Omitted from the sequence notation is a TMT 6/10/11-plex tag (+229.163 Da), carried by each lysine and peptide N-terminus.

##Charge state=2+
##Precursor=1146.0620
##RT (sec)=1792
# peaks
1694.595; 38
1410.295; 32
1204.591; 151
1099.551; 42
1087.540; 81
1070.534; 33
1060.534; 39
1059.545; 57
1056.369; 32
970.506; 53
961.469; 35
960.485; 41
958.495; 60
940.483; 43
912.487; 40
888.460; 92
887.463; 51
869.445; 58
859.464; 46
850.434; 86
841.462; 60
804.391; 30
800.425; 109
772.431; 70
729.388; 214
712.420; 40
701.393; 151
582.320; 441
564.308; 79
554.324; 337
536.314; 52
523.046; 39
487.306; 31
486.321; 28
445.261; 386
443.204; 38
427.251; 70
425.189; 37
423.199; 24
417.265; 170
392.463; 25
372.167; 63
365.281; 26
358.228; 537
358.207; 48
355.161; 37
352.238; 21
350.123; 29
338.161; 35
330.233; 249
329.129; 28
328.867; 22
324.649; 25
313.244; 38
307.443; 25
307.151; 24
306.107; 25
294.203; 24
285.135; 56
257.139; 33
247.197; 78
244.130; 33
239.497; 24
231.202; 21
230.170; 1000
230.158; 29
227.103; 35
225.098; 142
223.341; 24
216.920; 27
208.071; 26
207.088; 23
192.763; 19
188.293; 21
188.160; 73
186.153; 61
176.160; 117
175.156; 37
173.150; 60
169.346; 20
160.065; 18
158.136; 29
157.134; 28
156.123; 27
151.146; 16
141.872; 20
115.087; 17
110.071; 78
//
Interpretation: QSHFASAEPEQKEEES (confidence 0.99)
PTMs: only the fixed ones
Mass error: -1.1 ppm
Backbone bonds with an ion: 9 of 15
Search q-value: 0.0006
Neutral mass: 2290.109 Da
Peptide ends: one end was not made by the enzyme
Annotated peaks:
| m/z | ion |
|---|---|
| 110.071 | imm H |
| 207.088 | int(SH-H2O) |
| 225.098 | int(SH) |
| 227.103 | int(EP) |
| 230.170 | cleaved tag |
| 257.139 | int(HF-CO) |
| 285.135 | int(HF) |
| 330.233 | a_1 |
| 355.161 | int(PEQ) |
| 358.228 | b_1 |
| 372.167 | int(SHF) |
| 417.265 | a_2 |
| 427.251 | b_2-H2O |
| 443.204 | int(SHFA) |
| 445.261 | b_2 |
| 486.321 | int(QK) |
| 487.306 | int(KE) |
| 554.324 | a_3 |
| 564.308 | b_3-H2O |
| 582.320 | b_3 |
| 701.393 | a_4 |
| 712.420 | int(PEQK) |
| 729.388 | b_4 |
| 772.431 | a_5 |
| 800.425 | b_5 |
| 841.462 | int(PEQKE) |
| 850.434 | y_5 |
| 859.464 | a_6 |
| 869.445 | b_6-H2O |
| 887.463 | b_6 |
| 940.483 | b_7-H2O |
| 958.495 | b_7 |
| 960.485 | y_6-H2O |
| 961.469 | y_6-NH3 |
| 970.506 | int(PEQKEE) |
| 1059.545 | a_8 |
| 1087.540 | b_8 |
| 1204.591 | y_8 |

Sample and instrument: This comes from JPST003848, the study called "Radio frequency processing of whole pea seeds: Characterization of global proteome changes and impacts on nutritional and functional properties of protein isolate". organism=Lathyrus oleraceus subsp. oleraceus. Sample conditions: material: seed protein isolate. Proteins were digested with trypsin. The peptide ions were fragmented by HCD; the mass spectrometer was Q Exactive.